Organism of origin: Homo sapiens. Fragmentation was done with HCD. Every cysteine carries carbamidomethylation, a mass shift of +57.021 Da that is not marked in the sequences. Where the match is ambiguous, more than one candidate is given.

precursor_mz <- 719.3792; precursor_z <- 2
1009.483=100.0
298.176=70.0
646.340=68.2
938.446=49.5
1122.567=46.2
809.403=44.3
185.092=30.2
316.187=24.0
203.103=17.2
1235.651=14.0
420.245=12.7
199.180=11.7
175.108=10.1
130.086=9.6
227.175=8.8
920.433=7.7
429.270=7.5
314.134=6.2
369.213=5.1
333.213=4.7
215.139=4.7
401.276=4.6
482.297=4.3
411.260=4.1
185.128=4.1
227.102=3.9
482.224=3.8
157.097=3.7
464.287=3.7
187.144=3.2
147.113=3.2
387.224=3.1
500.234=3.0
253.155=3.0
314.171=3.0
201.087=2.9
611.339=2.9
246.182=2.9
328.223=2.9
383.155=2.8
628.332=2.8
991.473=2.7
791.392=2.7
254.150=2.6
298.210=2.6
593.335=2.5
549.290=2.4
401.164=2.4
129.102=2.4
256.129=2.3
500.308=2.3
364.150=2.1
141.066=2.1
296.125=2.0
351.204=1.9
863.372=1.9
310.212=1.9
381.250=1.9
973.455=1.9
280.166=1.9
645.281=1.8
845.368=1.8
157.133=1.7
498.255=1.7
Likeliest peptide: TTLLAEYPESSVK, 99%
Chemical formula: C64H104N14O23
Calculated mass: 1436.7399 Da
Mass error: +2.8 ppm
Explained intensity: 92%
Cleavages seen: 11 of 12
Source protein: Protein-lysine methyltransferase METTL21C (METTL21C, Q5VZV1)
Protein positions: 243-255
Species: Homo sapiens
Measured neutral mass: 1436.744 Da
Ions assigned: 129.102 -> y1-H2O; 130.086 -> y1-NH3; 147.113 -> y1; 157.133 -> int LA-CO; 175.108 -> a2; 185.092 -> b2-H2O; 185.128 -> int LA; 187.144 -> int TL-CO; 199.180 -> int LL-CO; 201.087 -> int AE; 203.103 -> b2; 215.139 -> int TL; 227.102 -> int PE; 227.175 -> int LL; 246.182 -> y2; 296.125 -> int PES-H2O; 298.176 -> b3-H2O; 310.212 -> int TLL-H2O; 314.134 -> int PES; 314.171 -> int LAE; 316.187 -> b3; 328.223 -> int TLL; 333.213 -> y3; 364.150 -> int AEY; 401.164 -> int PESS; 401.276 -> a4; 411.260 -> b4-H2O; 420.245 -> y4; 429.270 -> b4; 482.297 -> b5-H2O; 500.234 -> int PESSV; 500.308 -> b5; 549.290 -> y5; 611.339 -> b6-H2O; 628.332 -> y6-H2O; 646.340 -> y6; 791.392 -> y7-H2O; 809.403 -> y7; 920.433 -> y8-H2O; 938.446 -> y8; 991.473 -> y9-H2O; 1009.483 -> y9; 1122.567 -> y10; 1235.651 -> y11